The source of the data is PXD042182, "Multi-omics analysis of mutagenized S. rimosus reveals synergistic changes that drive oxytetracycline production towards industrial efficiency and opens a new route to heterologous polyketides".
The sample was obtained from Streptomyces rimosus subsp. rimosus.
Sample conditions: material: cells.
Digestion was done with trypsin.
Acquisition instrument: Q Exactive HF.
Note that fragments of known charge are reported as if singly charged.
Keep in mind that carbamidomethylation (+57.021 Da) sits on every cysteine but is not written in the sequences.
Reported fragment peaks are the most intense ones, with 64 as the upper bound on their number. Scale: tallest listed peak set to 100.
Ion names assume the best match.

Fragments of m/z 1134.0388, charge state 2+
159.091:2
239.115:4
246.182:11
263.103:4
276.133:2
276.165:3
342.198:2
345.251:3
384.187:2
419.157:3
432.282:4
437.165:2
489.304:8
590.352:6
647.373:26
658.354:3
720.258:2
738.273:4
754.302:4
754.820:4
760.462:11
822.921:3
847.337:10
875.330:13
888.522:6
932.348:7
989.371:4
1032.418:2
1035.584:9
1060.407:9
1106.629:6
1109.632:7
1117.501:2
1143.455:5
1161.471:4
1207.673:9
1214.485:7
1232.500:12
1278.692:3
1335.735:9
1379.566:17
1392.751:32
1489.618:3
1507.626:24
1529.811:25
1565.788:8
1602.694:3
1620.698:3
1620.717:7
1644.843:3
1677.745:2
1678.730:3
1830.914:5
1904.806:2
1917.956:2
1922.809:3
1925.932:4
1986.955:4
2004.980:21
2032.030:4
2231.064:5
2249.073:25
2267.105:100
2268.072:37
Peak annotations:
246.182	y2 +VK
345.251	y3 +V
432.282	y4 +S
489.304	y5 +G
590.352	y6 +T
647.373	y7 +G
760.462	y8 +I
888.522	y9 +Q
1035.584	y10 +F
1106.629	y11 +A
1207.673	y12 +T
1278.692	y13 +A
1335.735	y14 +G
1392.751	y15 +G
1529.811	y16 +H
1644.843	y17 +D
822.921	y17++
1830.914	y18 +W
1917.956	y19 +S
2004.980	y20 +S
263.103	b2 +FD
437.165	b4 +SS
738.273	b6 +WD
875.330	b7 +H
932.348	b8 +G
989.371	b9 +G
1060.407	b10 +A
1161.471	b11 +T
1232.500	b12 +A
1379.566	b13 +F
1507.626	b14 +Q
1620.717	b15 +I
1677.745	b16 +G
1922.809	b19 +TGS
1986.955	y20-H2O
419.157	b4-H2O
720.258	b6-H2O
1143.455	b11-H2O
1214.485	b12-H2O
1489.618	b14-H2O
1602.694	b15-H2O
1904.806	b19-H2O
847.337	a7
1032.418	a10
276.133	int(FQ)
159.091	W immonium
Best candidate: FDSSWDHGGATAFQIGTGSVVK, 99%
Calculated mass: 2266.0655 Da
Precursor mass error: -1.1 ppm
Share of listed intensity explained: 62%
Protein: peptidylprolyl isomerase (fkbP1, A0ABY3Z9R2)
Location: 260-281
Taxon: Streptomyces rimosus